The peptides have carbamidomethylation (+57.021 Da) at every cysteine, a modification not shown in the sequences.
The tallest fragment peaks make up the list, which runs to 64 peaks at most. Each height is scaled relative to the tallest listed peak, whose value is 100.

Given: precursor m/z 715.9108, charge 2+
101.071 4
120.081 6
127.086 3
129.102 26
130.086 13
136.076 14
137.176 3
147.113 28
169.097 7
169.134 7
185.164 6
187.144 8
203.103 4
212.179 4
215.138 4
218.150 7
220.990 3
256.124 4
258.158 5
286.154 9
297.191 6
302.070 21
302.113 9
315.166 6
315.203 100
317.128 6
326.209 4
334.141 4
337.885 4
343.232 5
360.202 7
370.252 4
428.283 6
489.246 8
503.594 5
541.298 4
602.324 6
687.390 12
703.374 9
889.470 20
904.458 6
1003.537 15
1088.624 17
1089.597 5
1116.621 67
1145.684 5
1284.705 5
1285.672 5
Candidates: {"VWIYRGEVLPAK": "99%"}
Theoretical neutral mass: 1429.8082 Da
Error: -0.8 ppm
Explained intensity: 63%
Cleavages seen: 6 of 11
Precursor neutral mass: 1429.807 Da
Order not fixed by the main ion series: V1-W2, I3-E7
Matched peaks: {"147.113": "y1", "218.150": "y2", "315.203": "y3", "428.283": "y4", "1145.684": "y10", "286.154": "b2", "904.458": "b7", "1003.537": "b8", "1116.621": "b9", "1284.705": "b11", "129.102": "y1-H2O", "130.086": "y1-NH3", "297.191": "y3-H2O", "258.158": "a2", "1088.624": "a9", "169.097": "internal PA", "136.076": "Imm-Y"}

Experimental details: Sample conditions: organism: Liquorilactobacillus hordei; strain: TMW 1.1822; material: whole culture cells; treatment: none (single culture); time: 10 hour; medium: water kefir medium. The enzyme used for digestion was trypsin. Mass spectrometer: Q Exactive HF. Fragmentation method: HCD.